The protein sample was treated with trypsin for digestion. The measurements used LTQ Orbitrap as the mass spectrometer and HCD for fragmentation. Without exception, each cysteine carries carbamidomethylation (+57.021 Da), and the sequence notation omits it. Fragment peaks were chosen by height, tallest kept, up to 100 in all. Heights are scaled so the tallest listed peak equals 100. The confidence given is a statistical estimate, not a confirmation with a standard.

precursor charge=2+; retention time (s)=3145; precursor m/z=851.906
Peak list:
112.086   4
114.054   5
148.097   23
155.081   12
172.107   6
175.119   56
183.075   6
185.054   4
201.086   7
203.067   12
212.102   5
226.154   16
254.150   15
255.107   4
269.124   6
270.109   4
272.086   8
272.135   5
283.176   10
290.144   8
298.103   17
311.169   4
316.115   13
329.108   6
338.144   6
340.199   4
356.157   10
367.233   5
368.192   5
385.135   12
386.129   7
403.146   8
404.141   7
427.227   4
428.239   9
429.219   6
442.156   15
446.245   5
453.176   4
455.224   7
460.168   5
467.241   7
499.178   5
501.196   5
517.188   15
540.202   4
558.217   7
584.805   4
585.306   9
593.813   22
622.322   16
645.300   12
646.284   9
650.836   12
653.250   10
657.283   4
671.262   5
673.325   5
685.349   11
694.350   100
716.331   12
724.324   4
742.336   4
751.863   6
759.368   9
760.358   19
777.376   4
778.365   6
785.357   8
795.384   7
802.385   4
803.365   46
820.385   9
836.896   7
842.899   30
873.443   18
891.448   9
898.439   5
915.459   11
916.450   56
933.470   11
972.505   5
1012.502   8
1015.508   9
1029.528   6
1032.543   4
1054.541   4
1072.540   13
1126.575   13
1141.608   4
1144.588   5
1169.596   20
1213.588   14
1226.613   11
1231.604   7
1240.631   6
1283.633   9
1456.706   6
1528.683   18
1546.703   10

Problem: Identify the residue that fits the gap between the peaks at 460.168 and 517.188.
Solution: The gap amounts to 57.020; the matching residue is glycine (G) at residue mass 57.021.

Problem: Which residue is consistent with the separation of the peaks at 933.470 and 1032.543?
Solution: They sit 99.073 apart, and that matches valine (V) (residue mass 99.068).

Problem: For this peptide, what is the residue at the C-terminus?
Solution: The residue is arginine (R).

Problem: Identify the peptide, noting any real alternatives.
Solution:
  (+42.01)-ASDSGGPGVLSASERDR [secure]

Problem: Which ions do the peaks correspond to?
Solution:
immonium R-NH3: 112.086
b1: 114.054
internal-GP: 155.081
y1: 175.119
b2-H2O: 183.075
internal-SD-H2O: 185.054
b2: 201.086
internal-SD: 203.067
internal-GGP: 212.102
internal-PGV: 254.150
internal-GGPG: 269.124
y2-H2O: 272.135
y2: 290.144
b3-H2O: 298.103
internal-GPGV: 311.169
b3: 316.115
internal-PGVL: 367.233
b4-H2O: 385.135
b4: 403.146
y3-H2O: 428.239
y3-NH3: 429.219
b5-H2O: 442.156
y3: 446.245
b5: 460.168
y8++: 467.241
b6-H2O: 499.178
b6: 517.188
y11-H2O++: 584.805
y11-NH3++: 585.306
y11++: 593.813
y12++: 622.322
y5-NH3: 645.300
y13++: 650.836
b8-H2O: 653.250
b8: 671.262
y14-H2O++: 685.349
y14++: 694.350
y6-NH3: 716.331
y15++: 751.863
y16++: 795.384
y7-H2O: 802.385
y7-NH3: 803.365
y7: 820.385
prec-H2O++: 842.899
y8-H2O: 915.459
y8-NH3: 916.450
y8: 933.470
y9-NH3: 1015.508
y9: 1032.543
y10-NH3: 1072.540
y11-NH3: 1169.596
y12-NH3: 1226.613
y13-NH3: 1283.633
b16: 1528.683